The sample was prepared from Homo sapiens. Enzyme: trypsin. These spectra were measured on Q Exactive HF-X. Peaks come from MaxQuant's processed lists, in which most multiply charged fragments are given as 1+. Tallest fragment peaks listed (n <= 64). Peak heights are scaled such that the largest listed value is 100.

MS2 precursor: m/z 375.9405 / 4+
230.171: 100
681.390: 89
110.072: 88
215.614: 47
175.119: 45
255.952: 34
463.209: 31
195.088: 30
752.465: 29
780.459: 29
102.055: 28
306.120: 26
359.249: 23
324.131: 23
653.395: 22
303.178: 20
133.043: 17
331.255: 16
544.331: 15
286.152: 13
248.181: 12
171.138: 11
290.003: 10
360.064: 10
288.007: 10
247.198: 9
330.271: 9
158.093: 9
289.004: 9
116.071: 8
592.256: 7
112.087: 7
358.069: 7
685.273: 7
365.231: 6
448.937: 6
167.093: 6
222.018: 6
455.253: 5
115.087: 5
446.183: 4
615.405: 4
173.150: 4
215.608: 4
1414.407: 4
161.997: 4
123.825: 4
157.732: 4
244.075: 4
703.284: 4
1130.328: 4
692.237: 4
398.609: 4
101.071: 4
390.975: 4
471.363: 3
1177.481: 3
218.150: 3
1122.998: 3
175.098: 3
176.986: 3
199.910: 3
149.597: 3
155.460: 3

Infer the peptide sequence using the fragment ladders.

With a charge of 4+, the precursor at m/z 375.9405 amounts to 1499.733 Da as a neutral molecule.

y series, C-terminal end first, starting from the mass of water plus a proton (19.018):
y1 175.119: +156.101 = R
y2 303.178: +128.059 = Q
y3 463.209: +160.031 = C(+57.02)
y4 592.256: +129.047 = E
Step from the last y ion to MH+: 908.48 = a gap (residues unknown)

From a start of one proton (1.007), the b ions read from the N-terminal end:
b2 195.088: +194.081 = a gap (could be G + H, in either order)
b3 324.131: +129.043 = E
b4 681.390: +357.259 = K(+229.16)
b5 780.459: +99.069 = V

Given the precursor mass, the b ion at 780.459 and the y ion at 592.256 break bonds that are 129.03 apart: E

From these steps alone: [194.081 Da]EK[TMT6plex]VEEC[Carbamidomethyl]QR.

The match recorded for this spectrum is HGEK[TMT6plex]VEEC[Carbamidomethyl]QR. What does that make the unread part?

The gap of 194.081 is HG, calculated 194.080.
Total: 1499.735 Da calculated, 1499.733 Da from the precursor.

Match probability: 99%
Peak labels:
whole tag	230.171
b(4)	681.390
immonium H	110.072
y(1)	175.119
y(3)	463.209
b(2)	195.088
a(5)	752.465
b(5)	780.459
immonium E	102.055
b(3)-H2O	306.120
b(3)	324.131
a(4)	653.395
y(2)	303.178
immonium C(cam)	133.043
internal-GEK[TMT6plex]	544.331
y(2)-NH3	286.152
y(1)-NH3	158.093
y(4)	592.256
immonium R-NH3	112.087
a(2)	167.093
b(6)++	455.253
y(3)-NH3	446.183
y(5)-H2O	703.284
immonium Q	101.071